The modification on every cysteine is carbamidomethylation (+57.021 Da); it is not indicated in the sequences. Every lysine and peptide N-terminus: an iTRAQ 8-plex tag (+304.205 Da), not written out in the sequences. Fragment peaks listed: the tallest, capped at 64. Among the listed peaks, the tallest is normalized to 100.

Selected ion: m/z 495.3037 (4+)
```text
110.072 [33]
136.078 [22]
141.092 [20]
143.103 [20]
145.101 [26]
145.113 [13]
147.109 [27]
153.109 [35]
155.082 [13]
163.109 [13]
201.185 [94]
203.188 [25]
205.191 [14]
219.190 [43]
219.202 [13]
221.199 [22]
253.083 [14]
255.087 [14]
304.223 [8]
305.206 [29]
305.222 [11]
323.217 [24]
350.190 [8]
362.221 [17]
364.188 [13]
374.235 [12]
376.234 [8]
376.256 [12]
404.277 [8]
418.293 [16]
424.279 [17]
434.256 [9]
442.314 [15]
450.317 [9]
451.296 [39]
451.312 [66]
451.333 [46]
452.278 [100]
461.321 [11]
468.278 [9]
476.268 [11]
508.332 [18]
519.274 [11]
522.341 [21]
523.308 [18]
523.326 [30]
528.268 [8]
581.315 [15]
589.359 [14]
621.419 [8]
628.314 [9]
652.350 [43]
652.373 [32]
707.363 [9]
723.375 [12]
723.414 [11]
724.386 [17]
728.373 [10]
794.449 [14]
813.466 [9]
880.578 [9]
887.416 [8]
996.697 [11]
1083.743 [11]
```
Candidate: FAEAATSLKK
Confidence: confident
Runners-up: none close
Modifications: only the fixed ones
Elemental formula: C69[13C]21H152N21[15N]3O24
Calculated monoisotopic mass: 1977.2027 Da
Error: -8.6 ppm
Share of listed intensity explained: 23%
Bond coverage: 8 of 9
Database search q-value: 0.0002
Protein: protein disulfide-isomerase (Ahy_A07g037335, A0A444Y916)
Observed mass: 1977.186 Da
Residues whose order the peaks leave open: none
Ions assigned:
424.279	a1
442.314	y2++
451.312	y1
452.278	b1
523.326	b2
652.350	b3
794.449	b5
996.697	y3
1083.743	y4

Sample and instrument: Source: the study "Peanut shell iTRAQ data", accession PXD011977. Taxon: Arachis hypogaea. Experimental condition: run type: fraction series; material: shell; extract: high-pH reversed-phase peptide fraction; itraq channels: mixed treatment conditions. For digestion, trypsin was used. Measurements were performed with TripleTOF 5600 as the instrument.